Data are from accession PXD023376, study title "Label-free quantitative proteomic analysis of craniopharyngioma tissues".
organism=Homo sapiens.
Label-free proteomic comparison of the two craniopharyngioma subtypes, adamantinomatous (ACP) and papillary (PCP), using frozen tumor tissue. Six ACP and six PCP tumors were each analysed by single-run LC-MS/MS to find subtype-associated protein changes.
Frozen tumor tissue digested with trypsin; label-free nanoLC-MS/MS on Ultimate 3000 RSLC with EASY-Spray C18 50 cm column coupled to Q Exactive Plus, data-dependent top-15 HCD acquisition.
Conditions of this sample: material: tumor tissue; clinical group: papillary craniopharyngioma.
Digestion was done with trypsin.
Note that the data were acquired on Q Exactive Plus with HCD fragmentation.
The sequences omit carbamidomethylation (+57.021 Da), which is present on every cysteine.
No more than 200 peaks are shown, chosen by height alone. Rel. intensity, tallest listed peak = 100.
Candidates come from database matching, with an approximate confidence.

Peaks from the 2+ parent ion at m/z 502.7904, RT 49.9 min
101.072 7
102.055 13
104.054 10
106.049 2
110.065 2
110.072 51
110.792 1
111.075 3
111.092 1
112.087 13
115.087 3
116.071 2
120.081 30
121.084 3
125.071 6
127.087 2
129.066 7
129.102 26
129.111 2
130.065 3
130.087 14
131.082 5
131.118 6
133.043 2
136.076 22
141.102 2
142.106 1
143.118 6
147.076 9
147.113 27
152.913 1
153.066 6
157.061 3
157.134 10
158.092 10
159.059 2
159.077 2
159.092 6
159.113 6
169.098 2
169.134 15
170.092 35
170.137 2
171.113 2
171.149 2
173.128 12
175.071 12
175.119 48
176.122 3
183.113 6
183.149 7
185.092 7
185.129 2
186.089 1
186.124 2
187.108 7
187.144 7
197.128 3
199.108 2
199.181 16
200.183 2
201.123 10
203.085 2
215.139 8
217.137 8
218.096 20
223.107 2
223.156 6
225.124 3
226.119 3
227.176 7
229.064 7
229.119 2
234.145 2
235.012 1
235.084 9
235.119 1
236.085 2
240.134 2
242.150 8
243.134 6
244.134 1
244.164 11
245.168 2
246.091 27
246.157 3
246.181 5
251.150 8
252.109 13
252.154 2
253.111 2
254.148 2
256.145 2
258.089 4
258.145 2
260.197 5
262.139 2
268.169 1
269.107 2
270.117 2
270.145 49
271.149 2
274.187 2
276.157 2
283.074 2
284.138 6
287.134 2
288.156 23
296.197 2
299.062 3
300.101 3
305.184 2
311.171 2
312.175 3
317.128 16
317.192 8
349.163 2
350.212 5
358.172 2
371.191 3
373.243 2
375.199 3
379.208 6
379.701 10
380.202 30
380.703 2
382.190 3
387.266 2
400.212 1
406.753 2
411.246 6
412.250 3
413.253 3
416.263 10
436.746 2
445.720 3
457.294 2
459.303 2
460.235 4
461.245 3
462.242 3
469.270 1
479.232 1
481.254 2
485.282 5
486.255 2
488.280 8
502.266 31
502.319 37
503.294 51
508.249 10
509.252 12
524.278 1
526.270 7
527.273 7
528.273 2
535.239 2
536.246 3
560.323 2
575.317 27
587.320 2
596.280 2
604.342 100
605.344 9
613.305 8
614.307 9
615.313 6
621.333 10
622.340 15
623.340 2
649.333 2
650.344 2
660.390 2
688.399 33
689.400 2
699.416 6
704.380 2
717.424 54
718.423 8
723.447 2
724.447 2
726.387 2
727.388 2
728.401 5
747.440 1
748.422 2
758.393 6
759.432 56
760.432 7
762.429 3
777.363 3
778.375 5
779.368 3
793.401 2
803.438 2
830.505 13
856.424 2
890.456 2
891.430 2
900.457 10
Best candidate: SSLLTSVAAR
Estimated confidence: 99%
Modifications: none
Share of listed intensity explained: 30%
Cleavages seen: 7 of 9
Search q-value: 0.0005
Source protein: Isoleucine--tRNA ligase, mitochondrial (IARS2, Q9NSE4)
Location: 634-643
Neutral mass: 1003.566 Da
Termini: one end was not made by the enzyme
Order not shown by the fragments: T5-S6
Peak identities: 604.342 -> y6, 759.432 -> b8, 717.424 -> y7, 270.145 -> b3-H2O, 175.119 -> y1, 288.156 -> b3, 112.087 -> immonium R-NH3, 830.505 -> y8, 175.071 -> b2, 416.263 -> y4, 158.092 -> y1-NH3, 147.076 -> a2, 605.344 -> y6 isotope, 317.192 -> y3, 242.150 -> internal-VAA, 718.423 -> y7 isotope, 760.432 -> b8 isotope, 699.416 -> y7-H2O, 485.282 -> y5-H2O, 350.212 -> y7-H2O 2+, 176.122 -> y1 isotope, 246.157 -> y2, 157.061 -> b2-H2O, 406.753 -> y8-H2O 2+, 258.145 -> internal-SVA, 271.149 -> b3-H2O isotope, 240.134 -> internal-SVA-H2O, 587.320 -> y6-NH3